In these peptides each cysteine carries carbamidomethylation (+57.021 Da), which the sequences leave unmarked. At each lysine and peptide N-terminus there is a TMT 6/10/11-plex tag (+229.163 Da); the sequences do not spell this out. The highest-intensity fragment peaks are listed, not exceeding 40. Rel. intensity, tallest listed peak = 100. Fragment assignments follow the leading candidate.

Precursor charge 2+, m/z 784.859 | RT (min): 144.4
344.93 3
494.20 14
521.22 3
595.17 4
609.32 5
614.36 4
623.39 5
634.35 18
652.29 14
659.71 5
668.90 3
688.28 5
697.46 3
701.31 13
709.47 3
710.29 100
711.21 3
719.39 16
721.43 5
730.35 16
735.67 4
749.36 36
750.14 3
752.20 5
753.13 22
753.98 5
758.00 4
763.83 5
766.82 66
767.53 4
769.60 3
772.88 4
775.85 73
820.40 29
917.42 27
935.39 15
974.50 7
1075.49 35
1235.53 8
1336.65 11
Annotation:
- y4, 494.20
- y5, 595.17
- b4, 634.35
- y6, 652.29
- a5, 721.43
- b5, 749.36
- parent-H2O++, 775.85
- y8, 820.40
- b7, 917.42
- y9, 935.39
- b8, 974.50
- b9, 1075.49
- b10, 1235.53
- b11, 1336.65
Hits:
1) DGTMDPAGTCTTL (99%)
Formula: C60[13C]4H106N15[15N]O25S2 | Calculated mass: 1567.7061 Da | Backbone bonds with an ion: 7 of 12 | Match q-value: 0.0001 | Source protein: Sarcosine dehydrogenase, mitochondrial (Sardh, Q64380) | Location: 209-221 | Species: Rattus norvegicus | Precursor neutral mass: 1567.703 Da

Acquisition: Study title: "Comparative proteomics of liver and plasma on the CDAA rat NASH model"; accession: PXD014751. Origin (species): Rattus norvegicus. Experimental condition: strain: Han Wistar (RjHan:WI); time: 12 weeks on diet; diet: CDAA and CSAA animals mixed in one TMT plex. The sample was digested using trypsin. Spectra were recorded on Orbitrap Fusion Lumos using CID fragmentation. Fragments were measured at unit resolution, so match them within 0.5 m/z.